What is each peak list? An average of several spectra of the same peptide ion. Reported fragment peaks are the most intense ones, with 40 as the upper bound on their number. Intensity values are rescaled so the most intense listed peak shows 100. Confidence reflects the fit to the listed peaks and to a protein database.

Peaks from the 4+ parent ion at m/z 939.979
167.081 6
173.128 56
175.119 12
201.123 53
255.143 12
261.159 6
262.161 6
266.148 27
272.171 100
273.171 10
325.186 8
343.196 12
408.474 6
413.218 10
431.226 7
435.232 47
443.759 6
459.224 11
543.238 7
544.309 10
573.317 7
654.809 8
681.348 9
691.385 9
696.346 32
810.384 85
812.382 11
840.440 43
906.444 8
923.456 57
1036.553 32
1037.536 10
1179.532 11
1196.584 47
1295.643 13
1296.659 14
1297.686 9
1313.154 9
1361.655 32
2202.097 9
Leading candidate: TVAAPSVFIFP(ox)PSDEQLK(ox)SGTASVVC(cam)LLNNFYPR - 30% or TVAAPSVFIFPP(ox)SDEQLK(ox)SGTASVVC(cam)LLNNFYPR - 30% or TVAAP(ox)SVFIFPPSDEQLK(ox)SGTASVVC(cam)LLNNFYPR - 25%
The site of the modification is ambiguous.
Peaks accounted for under the best match:
175.119: y1 +R
435.232: y3 +YP
696.346: y5 +NF
810.384: y6 +N
923.456: y7 +L
1036.553: y8 +L
1196.584: y9 +C(cam)
1295.643: y10 +V
201.123: b2 +TV
343.196: b4 +AA
255.143: y2-NH3
906.444: y7-NH3
325.186: b4-H2O
173.128: a2
261.159: int FI
431.226: int PSVF
544.309: int PSVFI
691.385: int PSVFIF
1296.659: y10 13C

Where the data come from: Fragmentation was done with HCD.